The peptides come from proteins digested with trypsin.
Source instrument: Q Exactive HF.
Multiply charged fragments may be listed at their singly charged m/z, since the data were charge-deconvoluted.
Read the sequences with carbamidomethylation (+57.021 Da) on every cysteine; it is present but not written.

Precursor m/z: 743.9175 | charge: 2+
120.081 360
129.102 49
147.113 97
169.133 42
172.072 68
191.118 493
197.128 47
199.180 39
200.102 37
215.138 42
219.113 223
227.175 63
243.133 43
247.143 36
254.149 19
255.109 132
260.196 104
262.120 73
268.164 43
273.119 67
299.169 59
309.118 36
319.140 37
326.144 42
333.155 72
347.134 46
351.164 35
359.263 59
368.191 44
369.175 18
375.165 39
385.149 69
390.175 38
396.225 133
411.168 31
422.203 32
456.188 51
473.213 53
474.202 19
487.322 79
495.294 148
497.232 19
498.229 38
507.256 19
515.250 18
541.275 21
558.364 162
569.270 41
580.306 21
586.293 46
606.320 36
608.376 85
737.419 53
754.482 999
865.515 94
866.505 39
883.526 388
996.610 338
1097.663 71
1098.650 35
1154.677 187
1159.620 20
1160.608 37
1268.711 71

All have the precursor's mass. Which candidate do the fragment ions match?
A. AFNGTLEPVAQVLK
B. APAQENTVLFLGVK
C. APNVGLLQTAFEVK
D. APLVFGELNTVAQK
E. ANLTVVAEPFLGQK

Option A. Matched ions (b and y): 14 for A, 3 for B, 1 for C, 1 for D and 2 for E.

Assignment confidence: 0.99
Peak labels: {"immonium F": 120.081, "y1-H2O": 129.102, "y1": 147.113, "internal-PV-CO": 169.133, "internal-NG": 172.072, "a2": 191.118, "internal-PV": 197.128, "internal-AQ": 200.102, "internal-TL": 215.138, "b2": 219.113, "internal-LE": 243.133, "internal-NGT-H2O": 255.109, "y2": 260.196, "internal-FN": 262.120, "internal-PVA": 268.164, "internal-NGT": 273.119, "internal-VAQ": 299.169, "internal-FNG": 319.140, "b3": 333.155, "y3": 359.263, "b4": 390.175, "internal-PVAQ": 396.225, "b5-H2O": 473.213, "b5-NH3": 474.202, "y4": 487.322, "internal-PVAQV": 495.294, "y5": 558.364, "b6-H2O": 586.293, "internal-PVAQVL": 608.376, "y7": 754.482, "y8-H2O": 865.515, "y8-NH3": 866.505, "y8": 883.526, "y9": 996.610, "y10": 1097.663, "y11": 1154.677, "y12": 1268.711}